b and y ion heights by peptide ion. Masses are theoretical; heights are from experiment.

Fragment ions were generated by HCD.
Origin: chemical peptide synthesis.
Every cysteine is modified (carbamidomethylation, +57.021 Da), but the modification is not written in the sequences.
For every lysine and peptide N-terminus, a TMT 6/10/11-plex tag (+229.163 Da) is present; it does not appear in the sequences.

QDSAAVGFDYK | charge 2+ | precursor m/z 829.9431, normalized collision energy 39
358.229|35.0 b1
376.276|42.0 y1
473.256|81.0 b2
539.339|100.0 y2
560.288|38.0 b3
631.325|56.0 b4
654.366|15.0 y3
702.362|68.0 b5
801.430|31.0 b6
858.456|37.0 y5
957.524|10.0 y6
1005.520|3.0 b8
1028.561|7.0 y7
1099.599|3.0 y8
1120.547|14.0 b9
1186.631|6.0 y9
1301.657|3.0 y10

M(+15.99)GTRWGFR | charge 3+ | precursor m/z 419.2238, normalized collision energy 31
175.119|57.0 y1
283.148|6.0 y4^2
322.187|9.0 y2
346.192|11.0 b4^2
361.198|36.0 y5^2
377.206|10.0 b1
379.209|69.0 y3
411.722|13.0 y6^2
434.227|6.0 b2
439.231|7.0 b5^2
440.233|100.0 y7^2
467.742|54.0 b6^2
535.275|4.0 b3
541.276|10.0 b7^2
565.288|86.0 y4
877.455|2.0 b5
879.458|2.0 y7

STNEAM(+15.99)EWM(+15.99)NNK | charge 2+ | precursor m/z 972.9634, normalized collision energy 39
317.202|66.0 b1
376.276|83.0 y1
418.250|39.0 b2
490.319|50.0 y2
532.293|51.0 b3
604.362|63.0 y3
661.335|100.0 b4
732.373|82.0 b5
751.397|9.0 y4
879.408|11.0 b6
937.476|8.0 y5
1008.451|11.0 b7
1066.519|3.0 y6
1194.530|3.0 b8
1213.554|8.0 y7

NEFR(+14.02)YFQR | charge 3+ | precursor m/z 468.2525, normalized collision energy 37
175.119|82.0 y1
303.178|14.0 y2
344.213|47.0 b1
395.724|31.0 b4^2
450.246|39.0 y3
465.751|80.0 y6^2
473.256|100.0 b2
477.256|20.0 b5^2
550.790|16.0 b6^2
613.309|60.0 y4
614.819|23.0 b7^2
620.324|19.0 b3